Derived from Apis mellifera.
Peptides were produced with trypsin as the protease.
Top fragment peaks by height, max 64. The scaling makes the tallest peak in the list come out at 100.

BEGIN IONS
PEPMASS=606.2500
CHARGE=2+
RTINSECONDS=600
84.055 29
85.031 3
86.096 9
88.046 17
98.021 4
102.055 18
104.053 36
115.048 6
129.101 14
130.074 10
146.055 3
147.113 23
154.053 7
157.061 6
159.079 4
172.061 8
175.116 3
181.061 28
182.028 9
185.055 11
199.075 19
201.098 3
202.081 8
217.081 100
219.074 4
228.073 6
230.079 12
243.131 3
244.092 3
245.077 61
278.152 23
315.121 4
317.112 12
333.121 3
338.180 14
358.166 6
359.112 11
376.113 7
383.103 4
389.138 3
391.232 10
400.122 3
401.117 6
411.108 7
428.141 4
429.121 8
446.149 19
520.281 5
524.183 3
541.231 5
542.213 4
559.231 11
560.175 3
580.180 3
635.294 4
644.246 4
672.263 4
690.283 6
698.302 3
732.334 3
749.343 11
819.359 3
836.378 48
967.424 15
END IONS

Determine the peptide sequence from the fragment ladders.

The precursor m/z of 606.2500 at charge 2+ translates to a neutral mass of 1210.485 Da.

y ions read from the C-terminal end; the starting point is water plus a proton (19.018):
y1 147.113: +128.095 = K
y2 278.152: +131.039 = M
y3 391.232: +113.080 = L/I
y4 520.281: +129.049 = E
y5 635.294: +115.013 = D
y6 749.343: +114.049 = N
y7 836.378: +87.035 = S
y8 967.424: +131.046 = M
End of the y ladder to MH+: 244.07 = a gap consistent with D + E, or M(+15.99) + P

Here is the b series, read from the N-terminus and starting from a proton (1.007):
b2 245.077: +244.070 = a gap consistent with D + E, or M(+15.99) + P
b3 376.113: +131.036 = M

Reading, N- to C-terminus: (244.070 Da)MSNDELMK (unresolved stretches are given as masses). Each L may be isoleucine.

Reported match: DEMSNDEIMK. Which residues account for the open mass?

244.070: DE, 244.070 by calculation
Calculated mass 1210.485 Da; observed 1210.485 Da.

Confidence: 99%
Labelled peaks:
- 147.113: y1+
- 278.152: y2+
- 391.232: y3+
- 520.281: y4+
- 635.294: y5+
- 749.343: y6+
- 836.378: y7+
- 967.424: y8+
- 245.077: b2+
- 376.113: b3+
- 129.101: y1-H2O+
- 732.334: y6-NH3+
- 819.359: y7-NH3+
- 560.175: b5-NH3+
- 217.081: a2+
- 202.081: internal SN
- 219.074: internal MS
- 230.079: internal ND
- 243.131: internal EI
- 317.112: internal SND
- 333.121: internal MSN
- 359.112: internal NDE
- 446.149: internal SNDE
- 86.096: imm. L/I
- 102.055: imm. E
- 104.053: imm. M